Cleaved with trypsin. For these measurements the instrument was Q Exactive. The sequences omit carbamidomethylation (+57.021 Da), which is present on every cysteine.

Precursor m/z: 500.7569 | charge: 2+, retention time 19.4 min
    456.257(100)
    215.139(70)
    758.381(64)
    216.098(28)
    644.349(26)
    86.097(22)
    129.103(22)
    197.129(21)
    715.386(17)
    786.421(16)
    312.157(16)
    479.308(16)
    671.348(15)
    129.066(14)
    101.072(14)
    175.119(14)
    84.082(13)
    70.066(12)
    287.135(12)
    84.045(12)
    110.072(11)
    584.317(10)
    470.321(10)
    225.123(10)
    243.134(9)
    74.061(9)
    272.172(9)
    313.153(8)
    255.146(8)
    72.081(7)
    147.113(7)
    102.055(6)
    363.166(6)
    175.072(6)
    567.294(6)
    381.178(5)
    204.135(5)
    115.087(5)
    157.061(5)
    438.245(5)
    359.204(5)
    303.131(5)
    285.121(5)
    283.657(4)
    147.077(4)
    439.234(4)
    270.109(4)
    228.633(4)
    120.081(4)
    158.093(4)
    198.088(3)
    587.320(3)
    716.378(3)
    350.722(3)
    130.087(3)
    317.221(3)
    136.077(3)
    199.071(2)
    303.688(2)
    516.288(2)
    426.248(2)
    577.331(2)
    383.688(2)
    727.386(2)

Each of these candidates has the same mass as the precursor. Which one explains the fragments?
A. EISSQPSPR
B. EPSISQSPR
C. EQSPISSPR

(A)
Matched b and y ions stand at 9 for A, 3 for B and 3 for C.

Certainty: very strong, 99%
Annotated peaks: 175.12 = y_1, 272.17 = y_2, 359.20 = y_3, 456.26 = y_4, 228.63 = y_4^2, 584.32 = y_5, 671.35 = y_6, 758.38 = y_7, 243.13 = b_2, 158.09 = y_1-NH3, 255.15 = y_2-NH3, 438.25 = y_4-H2O, 439.23 = y_4-NH3, 567.29 = y_5-NH3, 283.66 = y_5-H2O^2, 225.12 = b_2-H2O, 312.16 = b_3-H2O, 102.06 = a_1, 215.14 = a_2, 147.08 = internal-SS-CO, 157.06 = internal-SS-H2O, 175.07 = internal-SS, 198.09 = internal-SQ-H2O, 216.10 = internal-SQ, 285.12 = internal-SSQ-H2O, 303.13 = internal-SSQ, 313.15 = internal-SQP, 70.07 = imm(P), 84.05 = imm(E-H2O), 86.10 = imm(L/I), 101.07 = imm(Q)